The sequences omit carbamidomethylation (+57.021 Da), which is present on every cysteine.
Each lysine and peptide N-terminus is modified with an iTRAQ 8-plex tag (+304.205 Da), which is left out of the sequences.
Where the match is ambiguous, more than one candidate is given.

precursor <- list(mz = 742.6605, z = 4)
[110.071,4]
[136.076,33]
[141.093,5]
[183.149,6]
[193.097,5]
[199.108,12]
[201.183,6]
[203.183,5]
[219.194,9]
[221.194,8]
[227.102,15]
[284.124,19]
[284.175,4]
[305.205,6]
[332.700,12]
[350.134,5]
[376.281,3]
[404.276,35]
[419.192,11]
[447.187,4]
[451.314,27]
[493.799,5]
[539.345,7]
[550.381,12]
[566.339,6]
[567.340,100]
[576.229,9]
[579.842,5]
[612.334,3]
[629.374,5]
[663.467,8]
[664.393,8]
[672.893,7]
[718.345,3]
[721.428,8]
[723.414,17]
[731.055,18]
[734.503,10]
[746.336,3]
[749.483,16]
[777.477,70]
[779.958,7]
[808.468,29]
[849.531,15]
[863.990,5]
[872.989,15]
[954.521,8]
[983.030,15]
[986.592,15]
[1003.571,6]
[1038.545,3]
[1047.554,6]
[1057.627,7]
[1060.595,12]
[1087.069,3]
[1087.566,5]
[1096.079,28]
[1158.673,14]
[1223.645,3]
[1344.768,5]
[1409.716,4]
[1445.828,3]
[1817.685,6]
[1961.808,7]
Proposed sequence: VYPLPEGYEGLTSVTAHDALVK
Confidence: high
Mods: only the fixed ones | Formula: C122[13C]14H215N31[15N]2O40 | Calculated mass: 2966.6214 Da | Observed mass: 2966.613 Da | Order taken from the database: none
What each peak is: 110.071 is imm(H) | 136.076 is imm(Y) | 199.108 is internal PE-CO | 227.102 is internal PE | 284.124 is internal PEG | 350.134 is internal EGY | 376.281 is a1 | 404.276 is b1 | 447.187 is internal PEGY | 451.314 is y1 | 493.799 is y6²⁺ | 539.345 is a2 | 550.381 is y2 | 567.340 is b2 | 576.229 is internal PEGYE | 579.842 is y8²⁺ | 629.374 is y9²⁺ | 663.467 is y3 | 664.393 is b3 | 672.893 is y10²⁺ | 723.414 is y11²⁺ | 731.055 is y18³⁺ | 734.503 is y4 | 749.483 is a4 | 777.477 is b4 | 779.958 is y12²⁺ | 808.468 is y13²⁺ | 849.531 is y5 | 863.990 is y14-H2O²⁺ | 872.989 is y14²⁺ | 954.521 is y15²⁺ | 983.030 is y16²⁺ | 986.592 is y6 | 1003.571 is b6 | 1038.545 is y17-H2O²⁺ | 1047.554 is y17²⁺ | 1057.627 is y7 | 1060.595 is b7 | 1087.069 is y18-H2O²⁺ | 1087.566 is y18-NH3²⁺ | 1096.079 is y18²⁺ | 1158.673 is y8 | 1223.645 is b8 | 1344.768 is y10 | 1409.716 is b10 | 1445.828 is y11

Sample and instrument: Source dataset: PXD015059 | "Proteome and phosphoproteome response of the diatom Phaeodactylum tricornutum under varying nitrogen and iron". The sample derives from Phaeodactylum tricornutum. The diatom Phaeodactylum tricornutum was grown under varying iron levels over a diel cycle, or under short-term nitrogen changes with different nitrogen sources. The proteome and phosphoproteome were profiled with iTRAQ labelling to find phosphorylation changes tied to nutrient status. Conditions of this sample: material: cells; fraction: fraction 4. Data were collected on LTQ Orbitrap Velos.